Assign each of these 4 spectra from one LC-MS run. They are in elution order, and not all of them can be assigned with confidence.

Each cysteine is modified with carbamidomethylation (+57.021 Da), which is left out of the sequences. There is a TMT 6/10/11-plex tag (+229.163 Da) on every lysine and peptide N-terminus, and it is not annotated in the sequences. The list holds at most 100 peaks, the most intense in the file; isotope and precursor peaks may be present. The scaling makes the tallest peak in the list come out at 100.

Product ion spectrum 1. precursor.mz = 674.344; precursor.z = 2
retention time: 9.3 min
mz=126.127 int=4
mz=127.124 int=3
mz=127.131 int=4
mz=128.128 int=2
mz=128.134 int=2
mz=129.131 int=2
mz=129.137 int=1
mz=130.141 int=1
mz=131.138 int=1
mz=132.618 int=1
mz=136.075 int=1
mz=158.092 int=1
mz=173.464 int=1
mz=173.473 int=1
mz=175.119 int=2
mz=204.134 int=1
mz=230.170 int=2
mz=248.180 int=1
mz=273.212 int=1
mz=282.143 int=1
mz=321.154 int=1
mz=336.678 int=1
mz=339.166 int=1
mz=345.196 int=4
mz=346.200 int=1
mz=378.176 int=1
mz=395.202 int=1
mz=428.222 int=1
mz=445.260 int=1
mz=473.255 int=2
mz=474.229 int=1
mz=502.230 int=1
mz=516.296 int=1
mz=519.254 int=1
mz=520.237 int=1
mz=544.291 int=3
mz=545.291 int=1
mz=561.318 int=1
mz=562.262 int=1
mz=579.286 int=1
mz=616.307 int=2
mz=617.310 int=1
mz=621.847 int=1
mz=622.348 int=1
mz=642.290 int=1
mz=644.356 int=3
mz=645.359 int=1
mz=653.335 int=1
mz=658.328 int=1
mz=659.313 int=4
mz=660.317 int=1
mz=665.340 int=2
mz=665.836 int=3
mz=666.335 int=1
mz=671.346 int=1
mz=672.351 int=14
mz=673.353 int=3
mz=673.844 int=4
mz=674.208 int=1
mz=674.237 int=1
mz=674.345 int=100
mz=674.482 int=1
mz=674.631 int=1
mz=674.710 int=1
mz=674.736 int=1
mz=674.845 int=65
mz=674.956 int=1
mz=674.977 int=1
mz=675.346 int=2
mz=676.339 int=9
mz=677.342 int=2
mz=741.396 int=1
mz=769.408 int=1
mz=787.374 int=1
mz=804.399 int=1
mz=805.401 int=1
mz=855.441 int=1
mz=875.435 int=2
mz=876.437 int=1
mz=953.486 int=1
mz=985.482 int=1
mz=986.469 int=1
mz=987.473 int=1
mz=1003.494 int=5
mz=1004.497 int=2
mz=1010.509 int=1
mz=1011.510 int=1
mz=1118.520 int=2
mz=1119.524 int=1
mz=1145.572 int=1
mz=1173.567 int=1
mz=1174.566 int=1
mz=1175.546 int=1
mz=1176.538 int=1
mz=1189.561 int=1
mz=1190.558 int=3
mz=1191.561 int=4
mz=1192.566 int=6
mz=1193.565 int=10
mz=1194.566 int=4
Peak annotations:
- y1+, 175.12
- y3+, 395.20
- y5+, 579.29
- y6+, 676.34
- y7+, 804.40
- y8+, 875.44
- y9+, 1003.49
- b1+, 345.20
- b2+, 473.26
- b3+, 544.29
- b4+, 672.35
- b5+, 769.41
- b7+, 953.49
- b8+, 1010.51
- b9+, 1173.57
- y1-NH3+, 158.09
- y2-NH3+, 321.15
- y3-NH3+, 378.18
- y5-NH3+, 562.26
- y6-H2O+, 658.33
- y6-NH3+, 659.31
- y7-NH3+, 787.37
- y9-H2O+, 985.48
- y9-NH3+, 986.47
- a2+, 445.26
- a3+, 516.30
- a4+, 644.36
- a9+, 1145.57
- p-H2O++, 665.34
- p-NH3++, 665.84
- p++, 674.35
- PPS internal, 282.14
- PPSG internal, 339.17
- PPSGY internal, 502.23
- immonium Y, 136.08
- cleaved tag, 230.17
- reporter ion, 126.13
- reporter ion, 127.12
- reporter ion, 127.13
- reporter ion, 128.13
- reporter ion, 128.13
- reporter ion, 129.13
- reporter ion, 129.14
- reporter ion, 130.14
- reporter ion, 131.14
- b1+ isotope, 346.20
- b3+ isotope, 545.29
- a4+ isotope, 645.36
- y6-NH3+ isotope, 660.32
- p-NH3++ isotope, 666.34
- b4+ isotope, 673.35
- y6+ isotope, 677.34
- y7+ isotope, 805.40
- y8+ isotope, 876.44
- y9-NH3+ isotope, 987.47
- y9+ isotope, 1004.50
- b8+ isotope, 1011.51
- b9+ isotope, 1174.57
Rank 1: DQAQPPSGYR
Estimated probability: 0.99
Matched intensity: 63% | Protein's organism: Chaetomium thermophilum

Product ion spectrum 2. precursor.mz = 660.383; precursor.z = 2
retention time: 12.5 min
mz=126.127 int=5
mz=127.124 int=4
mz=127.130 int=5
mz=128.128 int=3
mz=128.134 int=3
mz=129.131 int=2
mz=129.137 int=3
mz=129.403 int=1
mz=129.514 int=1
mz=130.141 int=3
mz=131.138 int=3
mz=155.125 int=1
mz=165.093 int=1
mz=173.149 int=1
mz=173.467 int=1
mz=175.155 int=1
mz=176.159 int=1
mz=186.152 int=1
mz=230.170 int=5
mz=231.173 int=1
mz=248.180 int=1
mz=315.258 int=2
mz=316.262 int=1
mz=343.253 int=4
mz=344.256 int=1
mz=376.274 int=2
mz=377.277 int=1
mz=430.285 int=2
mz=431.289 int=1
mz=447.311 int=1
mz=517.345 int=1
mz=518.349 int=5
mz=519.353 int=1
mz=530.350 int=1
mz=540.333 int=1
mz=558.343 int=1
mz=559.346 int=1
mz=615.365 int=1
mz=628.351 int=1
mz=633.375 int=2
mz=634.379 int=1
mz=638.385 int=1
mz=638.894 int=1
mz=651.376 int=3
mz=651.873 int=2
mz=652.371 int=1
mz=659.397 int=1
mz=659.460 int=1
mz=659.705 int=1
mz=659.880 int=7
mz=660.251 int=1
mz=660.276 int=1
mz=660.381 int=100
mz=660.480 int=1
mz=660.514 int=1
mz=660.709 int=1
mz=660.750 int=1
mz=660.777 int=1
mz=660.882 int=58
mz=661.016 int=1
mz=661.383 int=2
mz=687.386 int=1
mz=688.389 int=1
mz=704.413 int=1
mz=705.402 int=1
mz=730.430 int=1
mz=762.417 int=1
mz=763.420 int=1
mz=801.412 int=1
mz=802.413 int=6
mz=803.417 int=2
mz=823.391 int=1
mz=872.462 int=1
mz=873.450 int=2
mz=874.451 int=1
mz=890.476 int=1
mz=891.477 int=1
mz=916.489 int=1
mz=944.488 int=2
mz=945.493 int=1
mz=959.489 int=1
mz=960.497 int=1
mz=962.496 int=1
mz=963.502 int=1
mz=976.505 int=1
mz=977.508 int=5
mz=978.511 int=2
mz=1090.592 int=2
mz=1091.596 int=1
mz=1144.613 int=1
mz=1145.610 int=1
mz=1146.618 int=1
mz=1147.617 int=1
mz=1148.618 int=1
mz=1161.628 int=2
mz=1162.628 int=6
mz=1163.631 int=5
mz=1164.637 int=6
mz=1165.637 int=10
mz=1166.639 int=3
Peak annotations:
- y1+, 376.27
- y2+, 447.31
- y3+, 518.35
- y4+, 633.38
- y5+, 762.42
- y6+, 890.48
- y7+, 977.51
- b1+, 343.25
- b2+, 430.29
- b3+, 558.34
- b4+, 687.39
- b5+, 802.41
- b6+, 873.45
- b7+, 944.49
- y4-H2O+, 615.37
- y6-H2O+, 872.46
- y7-H2O+, 959.49
- b3-H2O+, 540.33
- a1+, 315.26
- a3+, 530.35
- a7+, 916.49
- p-H2O++, 651.38
- p++, 660.38
- cleaved tag, 230.17
- reporter ion, 126.13
- reporter ion, 127.12
- reporter ion, 127.13
- reporter ion, 128.13
- reporter ion, 128.13
- reporter ion, 129.13
- reporter ion, 129.14
- reporter ion, 130.14
- reporter ion, 131.14
- cleaved tag isotope, 231.17
- a1+ isotope, 316.26
- b1+ isotope, 344.26
- y1+ isotope, 377.28
- b2+ isotope, 431.29
- y3+ isotope, 519.35
- b3+ isotope, 559.35
- y4+ isotope, 634.38
- p-H2O++ isotope, 651.87
- p-H2O++ 2nd isotope, 652.37
- b4+ isotope, 688.39
- y5+ isotope, 763.42
- b5+ isotope, 803.42
- b6+ isotope, 874.45
- y6+ isotope, 891.48
- b7+ isotope, 945.49
- y7-H2O+ isotope, 960.50
- y7+ isotope, 978.51
Rank 1: LSQEDAAK
Estimated probability: 0.99
Matched intensity: 62% | Protein's organism: Chaetomium thermophilum

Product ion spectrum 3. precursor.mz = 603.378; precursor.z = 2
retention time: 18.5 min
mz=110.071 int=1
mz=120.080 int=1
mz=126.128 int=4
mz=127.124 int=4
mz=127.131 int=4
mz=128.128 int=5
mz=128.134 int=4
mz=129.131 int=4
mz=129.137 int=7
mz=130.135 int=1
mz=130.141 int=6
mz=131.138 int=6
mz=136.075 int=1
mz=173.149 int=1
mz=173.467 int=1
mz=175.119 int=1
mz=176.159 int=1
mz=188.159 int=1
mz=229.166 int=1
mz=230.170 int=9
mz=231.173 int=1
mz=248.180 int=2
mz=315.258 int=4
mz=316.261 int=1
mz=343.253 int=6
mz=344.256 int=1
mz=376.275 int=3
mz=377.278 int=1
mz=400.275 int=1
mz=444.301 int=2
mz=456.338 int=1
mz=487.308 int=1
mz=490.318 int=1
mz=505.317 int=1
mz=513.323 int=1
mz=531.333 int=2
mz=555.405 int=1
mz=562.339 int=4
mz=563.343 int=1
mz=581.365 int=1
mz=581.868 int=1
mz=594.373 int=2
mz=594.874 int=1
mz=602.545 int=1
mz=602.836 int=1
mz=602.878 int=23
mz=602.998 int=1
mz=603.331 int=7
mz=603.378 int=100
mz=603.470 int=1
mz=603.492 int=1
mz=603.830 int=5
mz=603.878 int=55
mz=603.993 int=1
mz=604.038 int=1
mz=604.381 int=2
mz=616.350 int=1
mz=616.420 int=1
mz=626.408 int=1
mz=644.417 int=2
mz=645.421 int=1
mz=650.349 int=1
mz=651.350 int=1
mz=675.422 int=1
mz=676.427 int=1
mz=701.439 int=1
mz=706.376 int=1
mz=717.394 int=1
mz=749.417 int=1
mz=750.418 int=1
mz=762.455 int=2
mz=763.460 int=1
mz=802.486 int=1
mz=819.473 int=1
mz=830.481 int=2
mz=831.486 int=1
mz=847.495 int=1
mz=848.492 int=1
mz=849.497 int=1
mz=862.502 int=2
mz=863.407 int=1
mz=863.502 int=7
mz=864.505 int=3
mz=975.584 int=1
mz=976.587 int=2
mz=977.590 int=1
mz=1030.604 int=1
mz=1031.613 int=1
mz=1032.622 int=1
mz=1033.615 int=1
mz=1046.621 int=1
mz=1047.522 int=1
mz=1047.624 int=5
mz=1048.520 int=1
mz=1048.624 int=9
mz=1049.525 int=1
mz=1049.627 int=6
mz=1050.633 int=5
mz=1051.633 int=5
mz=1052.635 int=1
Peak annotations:
- y1+, 376.28
- y2+, 505.32
- y3+, 562.34
- y4+, 675.42
- y5+, 762.46
- y6+, 863.50
- b1+, 343.25
- b2+, 444.30
- b3+, 531.33
- b4+, 644.42
- b5+, 701.44
- b6+, 830.48
- y2-H2O+, 487.31
- b3-H2O+, 513.32
- b4-H2O+, 626.41
- a1+, 315.26
- a4+, 616.42
- a6+, 802.49
- p-H2O++, 594.37
- p++, 603.38
- cleaved tag, 230.17
- reporter ion, 126.13
- reporter ion, 127.12
- reporter ion, 127.13
- reporter ion, 128.13
- reporter ion, 128.13
- reporter ion, 129.13
- reporter ion, 129.14
- reporter ion, 130.14
- reporter ion, 130.14
- reporter ion, 131.14
- cleaved tag isotope, 231.17
- a1+ isotope, 316.26
- b1+ isotope, 344.26
- y1+ isotope, 377.28
- y3+ isotope, 563.34
- p-H2O++ isotope, 594.87
- b4+ isotope, 645.42
- y4+ isotope, 676.43
- y5+ isotope, 763.46
- b6+ isotope, 831.49
- y6+ isotope, 864.51
Rank 1: ITSLGEK
Estimated probability: 0.50
Other candidates: LTSLGEK (confidence 0.50)
These differ only by I and L, which have the same mass.

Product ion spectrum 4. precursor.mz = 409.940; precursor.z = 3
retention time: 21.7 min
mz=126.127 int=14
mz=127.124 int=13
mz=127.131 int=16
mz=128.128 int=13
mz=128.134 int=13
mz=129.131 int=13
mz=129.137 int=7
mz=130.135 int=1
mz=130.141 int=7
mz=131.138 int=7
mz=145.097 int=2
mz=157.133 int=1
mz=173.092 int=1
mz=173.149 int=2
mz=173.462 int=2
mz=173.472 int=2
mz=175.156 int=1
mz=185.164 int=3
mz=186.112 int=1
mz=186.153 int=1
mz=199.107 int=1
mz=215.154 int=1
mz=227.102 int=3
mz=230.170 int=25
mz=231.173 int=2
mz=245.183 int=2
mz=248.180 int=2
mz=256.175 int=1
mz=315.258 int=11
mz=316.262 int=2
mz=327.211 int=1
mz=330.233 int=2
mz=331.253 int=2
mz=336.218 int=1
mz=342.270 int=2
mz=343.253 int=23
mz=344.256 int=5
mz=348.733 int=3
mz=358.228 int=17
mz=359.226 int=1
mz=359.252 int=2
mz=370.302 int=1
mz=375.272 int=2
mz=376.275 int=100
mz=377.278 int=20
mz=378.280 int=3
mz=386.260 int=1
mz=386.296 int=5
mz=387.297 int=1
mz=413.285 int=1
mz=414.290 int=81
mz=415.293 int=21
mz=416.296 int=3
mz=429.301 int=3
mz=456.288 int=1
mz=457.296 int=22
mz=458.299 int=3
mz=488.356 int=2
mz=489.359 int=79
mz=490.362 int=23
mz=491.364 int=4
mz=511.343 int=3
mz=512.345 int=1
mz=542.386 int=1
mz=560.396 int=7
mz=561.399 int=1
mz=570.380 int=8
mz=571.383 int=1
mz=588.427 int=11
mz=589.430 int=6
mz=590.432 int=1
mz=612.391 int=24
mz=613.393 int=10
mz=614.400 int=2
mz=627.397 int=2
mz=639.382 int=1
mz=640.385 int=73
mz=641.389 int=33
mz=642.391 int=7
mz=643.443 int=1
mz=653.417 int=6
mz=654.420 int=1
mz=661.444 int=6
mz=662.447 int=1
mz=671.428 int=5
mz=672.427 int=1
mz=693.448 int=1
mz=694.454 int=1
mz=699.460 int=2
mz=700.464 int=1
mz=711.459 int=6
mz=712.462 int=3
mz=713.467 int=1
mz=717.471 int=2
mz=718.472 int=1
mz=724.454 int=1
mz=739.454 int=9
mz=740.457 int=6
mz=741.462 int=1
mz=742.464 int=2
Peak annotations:
- y1+, 376.28
- y2+, 489.36
- y2++, 245.18
- y3+, 588.43
- y4+, 717.47
- b1+, 343.25
- b2+, 414.29
- b3+, 511.34
- b4+, 640.39
- b5+, 739.45
- y1-NH3+, 359.25
- y4-H2O+, 699.46
- a1+, 315.26
- a2+, 386.30
- a4+, 612.39
- a5+, 711.46
- PE-CO internal, 199.11
- PE internal, 227.10
- cleaved tag, 230.17
- reporter ion, 126.13
- reporter ion, 127.12
- reporter ion, 127.13
- reporter ion, 128.13
- reporter ion, 128.13
- reporter ion, 129.13
- reporter ion, 129.14
- reporter ion, 130.14
- reporter ion, 130.14
- reporter ion, 131.14
- cleaved tag isotope, 231.17
- a1+ isotope, 316.26
- b1+ isotope, 344.26
- y1+ isotope, 377.28
- y1+ 2nd isotope, 378.28
- a2+ isotope, 387.30
- b2+ isotope, 415.29
- b2+ 2nd isotope, 416.30
- y2+ isotope, 490.36
- y2+ 2nd isotope, 491.36
- b3+ isotope, 512.35
- y3+ isotope, 589.43
- y3+ 2nd isotope, 590.43
- a4+ isotope, 613.39
- a4+ 2nd isotope, 614.40
- b4+ isotope, 641.39
- b4+ 2nd isotope, 642.39
- y4-H2O+ isotope, 700.46
- a5+ isotope, 712.46
- a5+ 2nd isotope, 713.47
- y4+ isotope, 718.47
- b5+ isotope, 740.46
- b5+ 2nd isotope, 741.46
Rank 1: IAPEVLK
Estimated probability: 0.75
Other candidates: IAPEVIK (confidence 0.25)
These differ only by I and L, which have the same mass.

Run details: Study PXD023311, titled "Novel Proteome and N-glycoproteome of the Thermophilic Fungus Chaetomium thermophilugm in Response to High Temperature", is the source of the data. The sample was sourced from Thermochaetoides thermophila. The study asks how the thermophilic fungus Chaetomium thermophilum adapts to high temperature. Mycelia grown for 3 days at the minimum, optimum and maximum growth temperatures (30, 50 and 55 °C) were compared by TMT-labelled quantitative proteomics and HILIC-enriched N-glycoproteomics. Recorded for this sample: strain: CGMCC 3.17990; material: mycelium; medium: CCM medium; time: 3 days growth; temperature: 30, 50 and 55 °C mixed in one TMT set; fraction: 9. Proteolytic enzyme: trypsin. Precursors were fragmented using HCD; instrument: Q Exactive Plus.